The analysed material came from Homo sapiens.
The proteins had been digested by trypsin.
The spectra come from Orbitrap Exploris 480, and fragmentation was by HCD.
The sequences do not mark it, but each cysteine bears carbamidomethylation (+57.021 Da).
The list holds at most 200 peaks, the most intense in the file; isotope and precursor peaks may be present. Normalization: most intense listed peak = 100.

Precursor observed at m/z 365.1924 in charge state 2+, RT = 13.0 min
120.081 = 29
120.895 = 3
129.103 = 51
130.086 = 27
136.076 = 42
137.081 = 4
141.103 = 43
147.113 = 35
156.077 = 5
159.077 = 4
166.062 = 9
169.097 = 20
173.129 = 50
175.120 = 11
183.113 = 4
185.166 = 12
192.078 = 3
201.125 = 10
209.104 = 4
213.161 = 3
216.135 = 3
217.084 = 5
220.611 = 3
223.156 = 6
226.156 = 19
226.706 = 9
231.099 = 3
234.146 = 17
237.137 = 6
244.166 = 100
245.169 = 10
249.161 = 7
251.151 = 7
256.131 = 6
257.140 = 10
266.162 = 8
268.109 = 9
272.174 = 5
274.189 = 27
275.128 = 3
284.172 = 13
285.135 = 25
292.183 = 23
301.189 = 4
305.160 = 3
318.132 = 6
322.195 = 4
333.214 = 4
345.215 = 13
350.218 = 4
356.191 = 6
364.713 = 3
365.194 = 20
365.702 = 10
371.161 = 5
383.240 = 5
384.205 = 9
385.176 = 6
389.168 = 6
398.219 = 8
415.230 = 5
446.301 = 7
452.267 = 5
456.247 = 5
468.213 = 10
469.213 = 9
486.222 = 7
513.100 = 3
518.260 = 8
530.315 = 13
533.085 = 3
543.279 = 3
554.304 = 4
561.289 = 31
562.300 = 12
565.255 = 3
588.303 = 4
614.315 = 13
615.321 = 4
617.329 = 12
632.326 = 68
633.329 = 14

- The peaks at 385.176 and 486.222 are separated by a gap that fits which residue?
  The separation is 101.046, consistent with threonine (T) at residue mass 101.048.

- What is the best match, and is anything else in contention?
  PASETPK (confidence 0.99)

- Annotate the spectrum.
  y2 at 244.166, y6 at 632.326, y1-H2O at 129.103, a2 at 141.103, y1 at 147.113, y5 at 561.289, y1-NH3 at 130.086, b2 at 169.097, parent++ at 365.194, y2-H2O at 226.156, y6 isotope at 633.329, y6-H2O at 614.315, y3 at 345.215, b5-H2O at 468.213, y2 isotope at 245.169, b5 at 486.222, int. SET at 318.132, b4 at 385.176, int. ASET at 389.168, b3 at 256.131, parent-H2O++ at 356.191, y4-H2O at 456.247, int. SE at 217.084, int. AS at 159.077, y6-H2O isotope at 615.321, y5-H2O at 543.279, int. ET at 231.099